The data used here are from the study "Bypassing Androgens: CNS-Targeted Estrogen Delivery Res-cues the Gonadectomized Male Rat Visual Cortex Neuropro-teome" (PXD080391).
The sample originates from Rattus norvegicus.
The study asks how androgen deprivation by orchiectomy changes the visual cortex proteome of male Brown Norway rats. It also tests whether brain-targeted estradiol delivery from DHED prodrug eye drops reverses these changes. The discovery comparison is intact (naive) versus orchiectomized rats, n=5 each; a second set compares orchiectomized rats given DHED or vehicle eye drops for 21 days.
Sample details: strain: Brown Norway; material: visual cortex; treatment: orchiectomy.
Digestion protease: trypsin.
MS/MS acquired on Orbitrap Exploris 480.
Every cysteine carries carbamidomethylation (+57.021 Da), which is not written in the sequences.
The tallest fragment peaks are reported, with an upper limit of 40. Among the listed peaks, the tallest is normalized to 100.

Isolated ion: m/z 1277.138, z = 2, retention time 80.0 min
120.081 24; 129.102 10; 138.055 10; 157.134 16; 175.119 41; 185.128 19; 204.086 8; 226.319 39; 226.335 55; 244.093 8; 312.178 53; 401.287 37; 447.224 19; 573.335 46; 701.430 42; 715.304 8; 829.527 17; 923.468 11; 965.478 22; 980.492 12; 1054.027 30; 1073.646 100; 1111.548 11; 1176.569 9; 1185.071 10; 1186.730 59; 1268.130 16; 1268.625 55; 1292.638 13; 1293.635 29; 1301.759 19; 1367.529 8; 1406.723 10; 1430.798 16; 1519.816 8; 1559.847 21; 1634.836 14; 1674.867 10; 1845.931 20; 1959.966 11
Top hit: ALFDFNGNDEEDLPFKKGDILR
Estimated probability: 99%
Modified residues: none
Calculated monoisotopic mass: 2552.2547 Da
Matched intensity: 71%
Protein: Adapter molecule crk (Crk, Q63768)
Precursor neutral mass: 2552.261 Da
Order not shown by the fragments: A1-L2, G7-N8, P14-F15, G18-D19
Peak labels: y1 = 175.119; y3 = 401.287; y5 = 573.335; y6 = 701.430; y7 = 829.527; y9 = 1073.646; y10 = 1186.730; y11 = 1301.759; y12 = 1430.798; y13 = 1559.847; y14 = 1674.867; y16 = 1845.931; y16 2+ = 923.468; y17 = 1959.966; y17 2+ = 980.492; y18 2+ = 1054.027; y19 2+ = 1111.548; y20 2+ = 1185.071; b2 = 185.128; b4 = 447.224; b12 = 1367.529; y20-NH3 2+ = 1176.569; a2 = 157.134; p-H2O 2+ = 1268.130; p-NH3 2+ = 1268.625; Imm-F = 120.081